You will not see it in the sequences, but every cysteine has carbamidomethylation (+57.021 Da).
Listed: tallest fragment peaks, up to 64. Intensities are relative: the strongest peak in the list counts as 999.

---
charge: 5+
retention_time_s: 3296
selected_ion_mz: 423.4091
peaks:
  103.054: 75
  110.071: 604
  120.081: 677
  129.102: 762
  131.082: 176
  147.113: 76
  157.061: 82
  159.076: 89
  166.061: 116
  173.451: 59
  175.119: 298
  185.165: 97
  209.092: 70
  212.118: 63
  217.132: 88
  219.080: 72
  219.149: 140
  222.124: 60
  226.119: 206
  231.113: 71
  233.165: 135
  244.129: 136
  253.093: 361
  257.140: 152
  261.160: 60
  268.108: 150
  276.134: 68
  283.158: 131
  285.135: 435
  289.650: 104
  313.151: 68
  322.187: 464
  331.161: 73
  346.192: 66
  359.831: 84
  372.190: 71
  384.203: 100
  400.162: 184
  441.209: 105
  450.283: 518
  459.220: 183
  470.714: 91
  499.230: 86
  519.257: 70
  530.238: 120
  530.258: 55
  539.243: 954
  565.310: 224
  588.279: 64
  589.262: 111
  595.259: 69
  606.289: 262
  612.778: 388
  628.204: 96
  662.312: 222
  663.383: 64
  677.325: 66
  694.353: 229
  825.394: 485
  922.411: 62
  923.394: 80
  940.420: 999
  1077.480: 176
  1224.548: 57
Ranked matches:
#1 ASDKQFIVFHDMEDKFR, 0.99
Mass error: -0.4 ppm
Matched intensity: 76%
Backbone bonds with an ion: 13 of 16
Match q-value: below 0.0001
Taxon: Sulfurospirillum multivorans
Measured neutral mass: 2112.009 Da
Residues the ladder does not order: A1-S2, D3-Q5
Interpreted peaks:
immonium H 110.071
immonium F 120.081
a2 131.082
b2 159.076
y1 175.119
y3-NH3 2+ 217.132
int. FI-CO 233.165
int. DK 244.129
int. HD 253.093
int. FH-CO 257.140
int. FI 261.160
int. QF 276.134
y4 2+ 283.158
int. FH 285.135
int. SDK-H2O 313.151
y2 322.187
int. SDK 331.161
y8 3+ 359.831
int. DKQ 372.190
int. VFH 384.203
int. FHD 400.162
y3 450.283
int. SDKQ 459.220
y7 2+ 470.714
int. VFHD 499.230
int. DKQF 519.257
y8-H2O 2+ 530.238
b5 530.258
y8 2+ 539.243
y4 565.310
y9 2+ 612.778
y10 2+ 662.312
b6 677.325
y5 694.353
y6 825.394
y7-H2O 922.411
y7-NH3 923.394
y7 940.420
y8 1077.480
y9 1224.548

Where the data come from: Species listed for the study: Sulfurospirillum multivorans and Sulfurospirillum cavolei NBRC 109482. Sample conditions: material: cells; extract: crude extract, short SDS gel cleanup. Digested with trypsin. For these measurements the instrument was Orbitrap Fusion and fragmentation was done by HCD.